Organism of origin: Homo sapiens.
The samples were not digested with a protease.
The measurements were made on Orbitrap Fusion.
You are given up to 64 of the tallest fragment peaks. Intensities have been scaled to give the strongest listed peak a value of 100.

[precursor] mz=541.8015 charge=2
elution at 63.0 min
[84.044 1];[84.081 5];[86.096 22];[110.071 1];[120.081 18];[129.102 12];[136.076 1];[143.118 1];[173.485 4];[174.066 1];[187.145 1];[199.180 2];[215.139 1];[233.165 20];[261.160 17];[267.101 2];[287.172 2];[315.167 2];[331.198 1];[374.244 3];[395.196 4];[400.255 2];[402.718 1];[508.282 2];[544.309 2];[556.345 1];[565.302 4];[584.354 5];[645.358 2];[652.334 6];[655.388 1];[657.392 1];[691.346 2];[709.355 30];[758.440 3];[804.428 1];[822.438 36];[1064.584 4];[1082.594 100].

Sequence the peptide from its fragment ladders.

Precursor (2+) at m/z 541.8015: neutral mass 1081.588 Da.

y ladder from the C-terminus, baseline water + proton = 19.018:
y2 267.101: +248.083 = a gap (could be M(+15.99) + T, in either order)
y3 395.196: +128.095 = K
y4 508.282: +113.086 = L/I
y5 565.302: +57.020 = G
y6 652.334: +87.032 = S
y7 709.355: +57.021 = G
y8 822.438: +113.083 = L/I
Last y ion to MH+: 260.16 = a gap (could be F + L/I, in either order)

The b-ion series, read from the N-terminus, with a start of 1.007 (one proton):
b2 261.160: +260.153 = a gap (could be F + L/I, in either order)
b3 374.244: +113.084 = L/I

Putting the steps together: [260.153]LGSGLK[248.083]. This is not a full sequence. L is written for L/I.

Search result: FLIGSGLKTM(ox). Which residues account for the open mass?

260.153: FL, 260.152 by calculation
248.083: TM(ox), 248.083 by calculation
Calculated mass 1081.584 Da; observed 1081.588 Da.

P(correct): 0.99
Explained peaks: 267.101 = y2; 395.196 = y3; 508.282 = y4; 565.302 = y5; 652.334 = y6; 709.355 = y7; 822.438 = y8; 261.160 = b2; 374.244 = b3; 331.198 = y3-CH4SO; 645.358 = y7-CH4SO; 691.346 = y7-H2O; 758.440 = y8-CH4SO; 804.428 = y8-H2O; 402.718 = y8-H2O++; 233.165 = a2; 1082.594 = precursor; 315.167 = int(IGSG); 400.255 = int(GLKT); 84.081 = imm(K-NH3); 86.096 = imm(L/I); 120.081 = imm(F)